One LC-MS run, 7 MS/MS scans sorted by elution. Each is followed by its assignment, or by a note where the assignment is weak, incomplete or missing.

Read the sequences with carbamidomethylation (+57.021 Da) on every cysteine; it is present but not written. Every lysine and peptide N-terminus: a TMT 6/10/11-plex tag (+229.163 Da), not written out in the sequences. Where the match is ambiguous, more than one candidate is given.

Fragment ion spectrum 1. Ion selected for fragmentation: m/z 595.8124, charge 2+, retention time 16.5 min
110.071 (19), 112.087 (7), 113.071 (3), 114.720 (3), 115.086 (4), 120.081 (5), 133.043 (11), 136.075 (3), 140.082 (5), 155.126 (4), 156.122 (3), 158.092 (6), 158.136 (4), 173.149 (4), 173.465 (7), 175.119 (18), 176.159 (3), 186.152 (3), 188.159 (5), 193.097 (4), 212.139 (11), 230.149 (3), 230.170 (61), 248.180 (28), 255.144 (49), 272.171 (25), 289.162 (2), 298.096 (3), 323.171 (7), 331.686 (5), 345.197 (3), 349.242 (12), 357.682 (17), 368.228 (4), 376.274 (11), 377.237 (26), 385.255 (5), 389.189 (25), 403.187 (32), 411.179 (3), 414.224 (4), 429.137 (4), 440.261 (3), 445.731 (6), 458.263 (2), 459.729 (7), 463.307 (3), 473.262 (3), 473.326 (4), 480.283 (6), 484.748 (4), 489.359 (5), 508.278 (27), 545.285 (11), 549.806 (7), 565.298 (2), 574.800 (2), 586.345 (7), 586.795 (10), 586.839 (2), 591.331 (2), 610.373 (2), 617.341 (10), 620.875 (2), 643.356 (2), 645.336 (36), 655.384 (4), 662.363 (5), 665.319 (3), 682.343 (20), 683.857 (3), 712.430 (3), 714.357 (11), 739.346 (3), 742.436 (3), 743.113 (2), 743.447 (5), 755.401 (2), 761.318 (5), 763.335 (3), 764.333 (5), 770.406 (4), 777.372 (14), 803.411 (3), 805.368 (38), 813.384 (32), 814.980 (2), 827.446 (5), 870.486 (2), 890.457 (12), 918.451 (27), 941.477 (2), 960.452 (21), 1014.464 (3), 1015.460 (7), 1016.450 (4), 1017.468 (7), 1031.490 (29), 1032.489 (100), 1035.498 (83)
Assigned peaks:
  175.119 y1 +R
  272.171 y2 +P
  385.255 y3 +L
  545.285 y4 +C
  682.343 y5 +H
  813.384 y6 +M
  377.237 b1 +F
  508.278 b2 +M
  645.336 b3 +H
  805.368 b4 +C
  403.187 b4++
  918.451 b5 +L
  459.729 b5++
  158.092 y1-NH3
  255.144 y2-NH3
  368.228 y3-NH3
  665.319 y5-NH3
  349.242 a1
  480.283 a2
  617.341 a3
  777.372 a4
  890.457 a5
  586.795 p-NH3++
  411.179 HCL internal
  429.137 MHC internal
  110.071 immonium H
  112.087 immonium R-NH3
  120.081 immonium F
  133.043 immonium C(cam)
  230.170 whole tag
Proposed peptides:
1. FMHCLPR isolated at M+1 (99%)
Formula: C50[13C]4H85N14[15N]O11S2
Monoisotopic mass: 1188.6099 Da
Share of listed intensity explained: 49%
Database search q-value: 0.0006
Protein match: Ornithine carbamoyltransferase, mitochondrial (CTHT_0008700, G0S045)
Protein positions: 312-318
Protein's organism: Chaetomium thermophilum
Measured neutral mass: 1189.610 Da (M+1 peak)

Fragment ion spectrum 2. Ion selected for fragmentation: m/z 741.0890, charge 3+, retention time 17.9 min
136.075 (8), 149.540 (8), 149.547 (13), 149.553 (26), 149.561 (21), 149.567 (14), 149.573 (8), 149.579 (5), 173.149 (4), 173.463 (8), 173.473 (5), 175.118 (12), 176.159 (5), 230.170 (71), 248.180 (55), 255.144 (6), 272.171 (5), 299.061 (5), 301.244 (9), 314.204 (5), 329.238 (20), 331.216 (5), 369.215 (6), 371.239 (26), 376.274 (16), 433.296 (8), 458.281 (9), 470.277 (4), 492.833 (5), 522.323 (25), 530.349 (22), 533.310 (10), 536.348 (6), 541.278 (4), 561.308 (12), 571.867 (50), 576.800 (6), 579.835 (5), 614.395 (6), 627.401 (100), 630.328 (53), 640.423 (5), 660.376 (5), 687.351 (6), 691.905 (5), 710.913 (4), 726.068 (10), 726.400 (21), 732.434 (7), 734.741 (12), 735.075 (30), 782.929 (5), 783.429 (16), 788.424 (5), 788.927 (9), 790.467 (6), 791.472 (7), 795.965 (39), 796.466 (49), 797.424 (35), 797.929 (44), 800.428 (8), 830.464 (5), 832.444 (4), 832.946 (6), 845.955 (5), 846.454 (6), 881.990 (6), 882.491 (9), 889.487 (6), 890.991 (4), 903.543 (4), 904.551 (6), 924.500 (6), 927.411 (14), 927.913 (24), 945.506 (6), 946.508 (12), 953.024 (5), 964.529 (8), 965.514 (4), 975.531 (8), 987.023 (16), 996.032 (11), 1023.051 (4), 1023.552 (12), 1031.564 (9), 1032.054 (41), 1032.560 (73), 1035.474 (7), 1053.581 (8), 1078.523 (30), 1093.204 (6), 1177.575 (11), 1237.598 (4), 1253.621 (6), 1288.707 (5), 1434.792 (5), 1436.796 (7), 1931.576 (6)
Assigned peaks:
  376.274 y1 +K
  433.296 y2 +G
  530.349 y3 +P
  627.401 y4 +P
  314.204 y4++
  492.833 y5++ +K
  536.348 y6++ +S
  571.867 y7++ +A
  710.913 y9++ +YD
  795.965 y11++ +GL
  881.990 y13++ +GN[+0.9840]
  946.508 y14++ +E
  329.238 b1 +V
  458.281 b2 +E
  630.328 b4 +GN[+0.9840]
  687.351 b5 +G
  800.428 b6 +L
  1078.523 b8 +YD
  797.424 b11++ +ASK
  845.955 b12++ +P
  788.424 b11-H2O++
  301.244 a1
  735.075 p-NH3+++
  136.075 immonium Y
  230.170 whole tag
  788.927 b11-H2O++ isotope
  796.466 y11++ isotope
  797.929 b11++ isotope
  846.454 b12++ isotope
  882.491 y13++ isotope
Proposed peptides:
1. VEGN[+0.9840]GLYDASKPPGK isolated at M+1 (90%)
Formula: C91[13C]12H165N20[15N]3O30
Monoisotopic mass: 2219.2406 Da
Share of listed intensity explained: 48%
Protein match: Ser/thr protein phosphatase family-like protein (CTHT_0008110, G0RZY9)
Protein positions: 100-114
Protein's organism: Chaetomium thermophilum
Measured neutral mass: 2220.245 Da (M+1 peak)

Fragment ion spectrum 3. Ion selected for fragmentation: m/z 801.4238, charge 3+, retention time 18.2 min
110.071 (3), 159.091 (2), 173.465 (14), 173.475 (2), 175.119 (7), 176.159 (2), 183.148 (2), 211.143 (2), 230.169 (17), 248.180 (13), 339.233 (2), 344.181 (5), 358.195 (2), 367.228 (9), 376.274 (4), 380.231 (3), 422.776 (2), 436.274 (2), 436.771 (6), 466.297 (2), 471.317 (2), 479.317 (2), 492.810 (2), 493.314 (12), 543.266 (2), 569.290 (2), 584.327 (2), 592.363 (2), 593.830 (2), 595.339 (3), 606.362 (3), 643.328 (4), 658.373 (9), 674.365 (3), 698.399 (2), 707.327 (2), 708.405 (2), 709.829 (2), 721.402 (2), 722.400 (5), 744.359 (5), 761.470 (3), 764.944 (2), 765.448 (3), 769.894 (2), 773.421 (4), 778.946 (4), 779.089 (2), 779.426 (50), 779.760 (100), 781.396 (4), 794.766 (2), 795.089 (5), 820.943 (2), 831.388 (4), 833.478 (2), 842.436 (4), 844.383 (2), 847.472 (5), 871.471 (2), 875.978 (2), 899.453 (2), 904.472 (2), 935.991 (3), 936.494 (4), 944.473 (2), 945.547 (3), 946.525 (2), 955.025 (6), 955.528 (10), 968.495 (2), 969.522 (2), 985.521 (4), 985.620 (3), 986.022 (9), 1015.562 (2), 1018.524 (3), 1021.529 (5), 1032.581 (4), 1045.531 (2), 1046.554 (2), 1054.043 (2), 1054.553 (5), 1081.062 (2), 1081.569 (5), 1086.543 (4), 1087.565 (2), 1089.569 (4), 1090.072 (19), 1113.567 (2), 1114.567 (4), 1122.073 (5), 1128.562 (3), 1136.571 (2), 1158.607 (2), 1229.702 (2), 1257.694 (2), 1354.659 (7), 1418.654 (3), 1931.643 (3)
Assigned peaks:
  175.119 y1 +R
  707.327 y6
  844.383 y7 +H
  543.266 y9++ +QI
  367.228 b1 +H
  466.297 b2 +V
  595.339 b3 +E
  658.373 b7++
  722.400 b8++ +Q
  778.946 b9++ +I
  847.472 b10++ +H
  875.978 b11++ +G
  1113.567 b15++
  643.328 y6-CH4SO
  1021.529 y9-CH4SO
  339.233 a1
  779.426 p-CH4SO+++
  795.089 p-NH3+++
  721.402 TFKD internal
  110.071 immonium H
  159.091 immonium W
  230.169 whole tag
  779.760 p-CH4SO+++ isotope
Proposed peptides:
1. HVETFKDQIHGWM[+15.9949]AAR isolated at M+2 (80%)
Measured neutral mass: 2401.250 Da (M+2 peak)

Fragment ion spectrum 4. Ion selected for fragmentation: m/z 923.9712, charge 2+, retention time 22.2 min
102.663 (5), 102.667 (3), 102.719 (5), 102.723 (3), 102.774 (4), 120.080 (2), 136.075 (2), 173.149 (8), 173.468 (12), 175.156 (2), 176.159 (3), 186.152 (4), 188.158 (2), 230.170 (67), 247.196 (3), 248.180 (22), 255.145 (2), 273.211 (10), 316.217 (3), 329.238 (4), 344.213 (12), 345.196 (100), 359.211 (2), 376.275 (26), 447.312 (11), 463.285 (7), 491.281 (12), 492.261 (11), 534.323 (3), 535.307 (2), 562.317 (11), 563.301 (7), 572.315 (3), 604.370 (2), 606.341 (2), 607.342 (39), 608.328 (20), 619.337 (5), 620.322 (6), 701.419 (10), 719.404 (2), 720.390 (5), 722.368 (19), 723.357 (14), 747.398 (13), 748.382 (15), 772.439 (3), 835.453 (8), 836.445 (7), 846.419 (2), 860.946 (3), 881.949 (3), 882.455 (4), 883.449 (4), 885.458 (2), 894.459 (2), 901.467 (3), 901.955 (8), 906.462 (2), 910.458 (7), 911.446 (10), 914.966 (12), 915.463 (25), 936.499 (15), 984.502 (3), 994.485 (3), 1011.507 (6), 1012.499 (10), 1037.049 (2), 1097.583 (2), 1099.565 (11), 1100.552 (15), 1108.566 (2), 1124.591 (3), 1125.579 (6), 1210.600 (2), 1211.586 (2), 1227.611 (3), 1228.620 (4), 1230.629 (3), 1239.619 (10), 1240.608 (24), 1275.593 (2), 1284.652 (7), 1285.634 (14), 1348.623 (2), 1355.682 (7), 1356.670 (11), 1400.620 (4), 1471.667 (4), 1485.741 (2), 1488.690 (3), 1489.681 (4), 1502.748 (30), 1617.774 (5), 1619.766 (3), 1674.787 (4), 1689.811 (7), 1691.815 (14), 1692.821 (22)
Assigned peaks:
  376.275 y1 +K
  447.312 y2 +A
  607.342 y3 +C
  722.368 y4 +D
  835.453 y5 +I
  936.499 y6 +T
  1099.565 y7 +Y
  1227.611 y8 +Q
  1284.652 y9 +G
  1355.682 y10 +A
  1502.748 y11 +F
  345.196 b1 +N[+0.9840]
  492.261 b2 +F
  563.301 b3 +A
  620.322 b4 +G
  748.382 b5 +Q
  911.446 b6 +Y
  1012.499 b7 +T
  1125.579 b8 +I
  1240.608 b9 +D
  1400.620 b10 +C
  1471.667 b11 +A
  1210.600 y8-NH3
  994.485 b7-H2O
  535.307 a3
  720.390 a5
  883.449 a6
  984.502 a7
  1097.583 a8
  914.966 p-H2O++
  915.463 p-NH3++
  120.080 immonium F
  136.075 immonium Y
  230.170 whole tag
  1228.620 y8 isotope
Proposed peptides:
1. N[+0.9840]FAGQYTIDCAK (99%)
Formula: C76[13C]8H129N17[15N]2O25S
Monoisotopic mass: 1845.9337 Da
Share of listed intensity explained: 56%
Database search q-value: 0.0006
Protein match: Aspartic-type endopeptidase-like protein (CTHT_0016370, G0S288)
Protein positions: 310-321
Protein's organism: Chaetomium thermophilum
Measured neutral mass: 1845.928 Da

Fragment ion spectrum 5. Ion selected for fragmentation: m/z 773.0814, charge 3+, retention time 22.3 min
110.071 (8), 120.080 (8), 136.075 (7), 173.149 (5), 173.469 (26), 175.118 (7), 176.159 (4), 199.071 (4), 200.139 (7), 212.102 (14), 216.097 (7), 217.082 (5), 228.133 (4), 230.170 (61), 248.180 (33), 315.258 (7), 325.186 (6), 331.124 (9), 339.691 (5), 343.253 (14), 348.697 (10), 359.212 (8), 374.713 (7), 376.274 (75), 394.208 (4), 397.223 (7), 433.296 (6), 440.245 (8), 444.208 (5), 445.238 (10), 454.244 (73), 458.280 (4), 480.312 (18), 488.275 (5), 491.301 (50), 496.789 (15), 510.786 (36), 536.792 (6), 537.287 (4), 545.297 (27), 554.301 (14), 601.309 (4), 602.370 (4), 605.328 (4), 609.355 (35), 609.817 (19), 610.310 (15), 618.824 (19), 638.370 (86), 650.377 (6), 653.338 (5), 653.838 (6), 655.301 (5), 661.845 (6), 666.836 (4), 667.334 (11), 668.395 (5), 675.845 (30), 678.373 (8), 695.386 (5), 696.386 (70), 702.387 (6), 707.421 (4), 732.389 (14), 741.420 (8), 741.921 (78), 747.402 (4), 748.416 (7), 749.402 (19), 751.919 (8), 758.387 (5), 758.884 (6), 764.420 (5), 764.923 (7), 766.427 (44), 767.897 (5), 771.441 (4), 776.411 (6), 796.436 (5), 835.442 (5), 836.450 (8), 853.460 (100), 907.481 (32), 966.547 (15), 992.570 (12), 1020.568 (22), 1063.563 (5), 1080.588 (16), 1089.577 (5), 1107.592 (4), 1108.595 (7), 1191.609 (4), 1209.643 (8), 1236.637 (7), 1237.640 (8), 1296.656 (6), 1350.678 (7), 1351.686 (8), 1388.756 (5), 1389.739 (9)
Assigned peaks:
  376.274 y1 +K
  491.301 y2 +D
  638.370 y3 +F
  766.427 y4 +Q
  853.460 y5 +S
  966.547 y6 +L
  1080.588 y7 +N
  1296.656 y9 +SE
  343.253 b1 +I
  480.312 b2 +H
  609.355 b3 +E
  696.386 b4 +S
  348.697 b4++
  397.223 b5++ +P
  907.481 b6 +N
  454.244 b6++
  1020.568 b7 +L
  510.786 b7++
  1107.592 b8 +S
  554.301 b8++
  1236.637 b9 +E
  618.824 b9++
  1350.678 b10 +N
  675.845 b10++
  732.389 b11++ +L
  748.416 y4-H2O
  749.402 y4-NH3
  374.713 y4-H2O++
  835.442 y5-H2O
  1063.563 y7-NH3
  1191.609 y8-H2O
  678.373 b4-H2O
  339.691 b4-H2O++
  445.238 b6-H2O++
  1089.577 b8-H2O
  545.297 b8-H2O++
  609.817 b9-H2O++
  610.310 b9-NH3++
  666.836 b10-H2O++
  667.334 b10-NH3++
  315.258 a1
  668.395 a4
  992.570 a7
  199.071 ES-H2O internal
  200.139 NL-CO internal
  212.102 PN internal
  216.097 SQ internal
  217.082 ES internal
  228.133 NL internal
  325.186 PNL internal
  331.124 SEN internal
  444.208 NLSE internal
  655.301 PNLSEN internal
  110.071 immonium H
  120.080 immonium F
  230.170 whole tag
  836.450 y5-H2O isotope
  1108.595 b8 isotope
  1237.640 b9 isotope
  1351.686 b10 isotope
Proposed peptides:
1. IHESPNLSENLSQFDK isolated at M+1 (99%)
Formula: C96[13C]8H164N24[15N]2O33
Monoisotopic mass: 2315.2163 Da
Share of listed intensity explained: 76%
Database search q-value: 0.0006
Protein match: peptidylprolyl isomerase (CTHT_0030680, G0S447)
Protein positions: 269-284
Protein's organism: Chaetomium thermophilum
Measured neutral mass: 2316.222 Da (M+1 peak)

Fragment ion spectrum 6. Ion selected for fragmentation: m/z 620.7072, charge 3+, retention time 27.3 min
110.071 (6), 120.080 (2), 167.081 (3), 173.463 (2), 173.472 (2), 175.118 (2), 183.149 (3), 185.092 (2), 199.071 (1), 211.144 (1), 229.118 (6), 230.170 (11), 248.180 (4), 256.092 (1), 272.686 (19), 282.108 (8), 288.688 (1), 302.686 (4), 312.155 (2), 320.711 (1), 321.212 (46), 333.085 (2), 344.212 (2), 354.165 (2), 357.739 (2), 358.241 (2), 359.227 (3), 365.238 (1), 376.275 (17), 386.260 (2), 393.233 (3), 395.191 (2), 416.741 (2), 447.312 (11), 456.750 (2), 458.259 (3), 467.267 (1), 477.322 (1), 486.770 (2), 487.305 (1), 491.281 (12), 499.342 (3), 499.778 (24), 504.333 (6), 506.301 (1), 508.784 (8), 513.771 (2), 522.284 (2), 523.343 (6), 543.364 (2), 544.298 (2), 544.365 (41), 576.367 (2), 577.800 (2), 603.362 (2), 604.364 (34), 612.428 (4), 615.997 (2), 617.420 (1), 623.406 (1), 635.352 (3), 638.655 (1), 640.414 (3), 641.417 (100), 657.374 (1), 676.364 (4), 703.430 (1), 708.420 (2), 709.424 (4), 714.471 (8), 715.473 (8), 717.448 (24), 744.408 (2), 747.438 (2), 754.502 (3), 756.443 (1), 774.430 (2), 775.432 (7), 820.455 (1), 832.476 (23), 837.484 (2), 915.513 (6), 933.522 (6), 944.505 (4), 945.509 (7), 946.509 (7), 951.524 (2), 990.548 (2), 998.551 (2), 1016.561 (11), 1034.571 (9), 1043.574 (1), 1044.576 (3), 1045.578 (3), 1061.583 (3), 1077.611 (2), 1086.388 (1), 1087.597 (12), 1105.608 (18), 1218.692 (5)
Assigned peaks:
  376.275 y1 +K
  447.312 y2 +A
  544.365 y3 +P
  272.686 y3++
  641.417 y4 +P
  321.212 y4++
  754.502 y5 +I
  344.212 b1 +N
  491.281 b2 +F
  604.364 b3 +I
  717.448 b4 +I
  832.476 b5 +D
  933.522 b6 +T
  1034.571 b7 +T
  1105.608 b8 +A
  1218.692 b9 +I
  623.406 y4-H2O
  915.513 b6-H2O
  1016.561 b7-H2O
  1087.597 b8-H2O
  576.367 a3
  1077.611 a8
  183.149 IP-CO internal
  211.144 IP internal
  229.118 ID internal
  120.080 immonium F
  230.170 whole tag
Proposed peptides:
1. NFIIDTTAIPPAK isolated at M+1 (99%)
Formula: C81[13C]8H145N17[15N]2O23
Monoisotopic mass: 1858.0970 Da
Share of listed intensity explained: 66%
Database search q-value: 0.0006
Protein match: Exo-beta-1,3-glucanase-like protein (CTHT_0043120, G0SAQ5)
Protein positions: 87-99
Protein's organism: Chaetomium thermophilum
Measured neutral mass: 1859.100 Da (M+1 peak)

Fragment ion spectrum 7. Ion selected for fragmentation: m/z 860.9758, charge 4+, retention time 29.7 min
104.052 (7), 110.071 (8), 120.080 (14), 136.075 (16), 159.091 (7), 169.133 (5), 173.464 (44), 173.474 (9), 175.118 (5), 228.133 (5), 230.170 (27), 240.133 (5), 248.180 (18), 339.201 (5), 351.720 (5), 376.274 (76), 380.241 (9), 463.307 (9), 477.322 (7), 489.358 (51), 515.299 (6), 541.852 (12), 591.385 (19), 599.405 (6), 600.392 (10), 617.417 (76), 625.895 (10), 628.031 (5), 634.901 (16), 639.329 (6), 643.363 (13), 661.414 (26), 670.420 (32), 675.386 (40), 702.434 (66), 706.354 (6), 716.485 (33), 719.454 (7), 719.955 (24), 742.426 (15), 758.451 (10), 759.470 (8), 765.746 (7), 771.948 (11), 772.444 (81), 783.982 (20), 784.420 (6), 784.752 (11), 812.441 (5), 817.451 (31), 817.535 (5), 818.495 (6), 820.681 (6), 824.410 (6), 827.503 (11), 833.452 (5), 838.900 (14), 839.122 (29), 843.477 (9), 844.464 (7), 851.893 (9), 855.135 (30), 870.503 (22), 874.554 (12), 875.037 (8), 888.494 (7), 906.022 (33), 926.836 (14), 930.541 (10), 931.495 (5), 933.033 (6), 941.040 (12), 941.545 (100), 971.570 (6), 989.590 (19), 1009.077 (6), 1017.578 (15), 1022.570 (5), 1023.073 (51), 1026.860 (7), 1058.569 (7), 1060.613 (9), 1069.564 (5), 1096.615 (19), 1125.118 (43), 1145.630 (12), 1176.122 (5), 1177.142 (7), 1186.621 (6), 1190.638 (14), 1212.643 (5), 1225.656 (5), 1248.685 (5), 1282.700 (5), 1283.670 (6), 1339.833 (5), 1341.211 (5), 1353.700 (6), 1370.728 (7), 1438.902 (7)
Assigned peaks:
  376.274 y1 +K
  489.358 y2 +I
  617.417 y3 +Q
  716.485 y4 +V
  817.535 y5 +T
  874.554 y6 +G
  989.590 y7 +D
  1060.613 y8 +A
  1248.685 y10 +GM
  643.363 b4
  742.426 b5 +V
  843.477 b6 +T
  1058.569 b9 +SGA
  1186.621 b10 +Q
  772.444 b11++ +K
  870.503 b13++ +PV
  906.022 b14++ +A
  941.545 b15++ +A
  1023.073 b16++ +Y
  1096.615 b17++ +F
  1125.118 b18++ +G
  1190.638 b19++ +M
  1283.670 b21++ +AD
  599.405 y3-H2O
  600.392 y3-NH3
  971.570 y7-H2O
  1341.211 y22-NH3++
  933.033 b15-NH3++
  1353.700 b23-H2O++
  228.133 VQ internal
  339.201 PVAA internal
  104.052 immonium M
  120.080 immonium F
  136.075 immonium Y
  230.170 whole tag
Proposed peptides:
1. NGLEVTSGAQKPVAAYFGMADGTVQIK isolated at M+1 (99%)
Formula: C145[13C]12H254N35[15N]3O45S
Monoisotopic mass: 3438.8790 Da
Share of listed intensity explained: 51%
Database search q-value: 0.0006
Protein match: Ribose-5-phosphate isomerase (CTHT_0031680, G0S4N8)
Protein positions: 252-278
Protein's organism: Chaetomium thermophilum
Measured neutral mass: 3439.874 Da (M+1 peak)

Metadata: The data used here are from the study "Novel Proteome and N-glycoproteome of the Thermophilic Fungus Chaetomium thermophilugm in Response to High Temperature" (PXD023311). The sample derives from Thermochaetoides thermophila. Peptides were produced with trypsin as the protease. Instrument and fragmentation method: Q Exactive Plus, HCD.